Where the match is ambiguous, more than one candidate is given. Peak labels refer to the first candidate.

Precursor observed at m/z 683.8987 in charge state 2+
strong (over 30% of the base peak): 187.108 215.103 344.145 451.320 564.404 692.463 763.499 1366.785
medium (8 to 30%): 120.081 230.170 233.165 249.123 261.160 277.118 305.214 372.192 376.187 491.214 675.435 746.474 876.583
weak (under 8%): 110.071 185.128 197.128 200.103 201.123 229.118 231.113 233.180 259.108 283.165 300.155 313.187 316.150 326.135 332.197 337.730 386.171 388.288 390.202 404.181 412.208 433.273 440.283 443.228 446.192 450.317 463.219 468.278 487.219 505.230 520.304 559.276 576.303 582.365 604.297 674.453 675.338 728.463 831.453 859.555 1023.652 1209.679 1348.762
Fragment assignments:
Imm-F	120.081
internal-LA	185.128
a2	187.108
internal-AQ	200.103
internal-VE-CO	201.123
b2	215.103
internal-VE	229.118
internal-FL-CO	233.165
internal-EF-CO	249.123
internal-EF-H2O	259.108
internal-FL	261.160
internal-EF	277.118
tag ion	305.214
internal-LAQ	313.187
a3	316.150
b3-H2O	326.135
internal-FLA	332.197
b3	344.145
internal-EFL-H2O	372.192
internal-VEF	376.187
internal-EFL	390.202
y1	451.320
a4	463.219
b4	491.214
y2	564.404
a5	576.303
b5	604.297
y3-H2O	674.453
b6	675.338
y3-NH3	675.435
y3	692.463
y4-NH3	746.474
y4	763.499
y5-NH3	859.555
y5	876.583
y6	1023.652
precursor	1366.785
Sequences that fit:
1. DVEFLAQLK[+304.2071] [0.99]
Elemental formula: C57[13C]7H104N12[15N]2O18
Calculated monoisotopic mass: 1365.7829 Da
Cleavages seen: 7 of 8
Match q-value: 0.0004
Neutral mass: 1365.783 Da
Order taken from the database: D1-V2

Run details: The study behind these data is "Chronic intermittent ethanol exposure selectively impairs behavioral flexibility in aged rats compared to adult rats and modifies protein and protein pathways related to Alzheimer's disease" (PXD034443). Species: Rattus norvegicus. Recorded for this sample: material: hippocampus; time: young adult (8 weeks old at start); tmt mix: ethanol gavage and water gavage rats; fraction: 22. Digest: trypsin. Recorded on Q Exactive HF.